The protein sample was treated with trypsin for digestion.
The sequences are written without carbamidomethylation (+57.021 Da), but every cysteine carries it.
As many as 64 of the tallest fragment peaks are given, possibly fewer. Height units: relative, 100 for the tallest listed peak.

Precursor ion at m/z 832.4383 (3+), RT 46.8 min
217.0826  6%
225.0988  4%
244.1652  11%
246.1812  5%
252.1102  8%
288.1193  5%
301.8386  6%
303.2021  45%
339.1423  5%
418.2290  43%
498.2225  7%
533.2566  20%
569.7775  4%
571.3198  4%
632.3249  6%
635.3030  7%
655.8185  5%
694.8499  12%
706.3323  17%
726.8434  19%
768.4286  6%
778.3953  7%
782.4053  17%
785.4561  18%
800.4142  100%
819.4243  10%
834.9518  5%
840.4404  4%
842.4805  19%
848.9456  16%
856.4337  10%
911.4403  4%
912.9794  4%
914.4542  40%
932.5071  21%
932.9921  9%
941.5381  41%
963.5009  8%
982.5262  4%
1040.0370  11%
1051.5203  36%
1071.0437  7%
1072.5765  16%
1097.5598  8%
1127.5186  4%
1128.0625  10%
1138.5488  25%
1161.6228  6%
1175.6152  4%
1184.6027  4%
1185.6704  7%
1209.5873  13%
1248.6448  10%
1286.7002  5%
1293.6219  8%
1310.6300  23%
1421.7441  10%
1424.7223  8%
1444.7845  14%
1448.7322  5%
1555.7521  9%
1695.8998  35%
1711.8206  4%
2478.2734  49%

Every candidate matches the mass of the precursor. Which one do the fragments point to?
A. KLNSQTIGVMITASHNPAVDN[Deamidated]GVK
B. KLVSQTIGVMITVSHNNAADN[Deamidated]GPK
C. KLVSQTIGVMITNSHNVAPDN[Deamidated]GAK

A fits best.

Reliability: very high
Identified fragments: int. SH = 225.0988; y2 = 246.1812; int. HN = 252.1102; y3 = 303.2021; int. SHN = 339.1423; y4 = 418.2290; int. PAVDN[Deamidated] = 498.2225; y5 = 533.2566; y11^2+ = 569.7775; b5 = 571.3198; y6 = 632.3249; y13^2+ = 655.8185; b7-17 = 768.4286; y8-18 = 782.4053; b7 = 785.4561; y8 = 800.4142; b8 = 842.4805; y9 = 914.4542; b18^2+ = 932.5071; b9 = 941.5381; y10 = 1051.5203; b10 = 1072.5765; y11 = 1138.5488; b11 = 1185.6704; y12 = 1209.5873; b12 = 1286.7002; y13-17 = 1293.6219; y13 = 1310.6300; b14 = 1444.7845; b16 = 1695.8998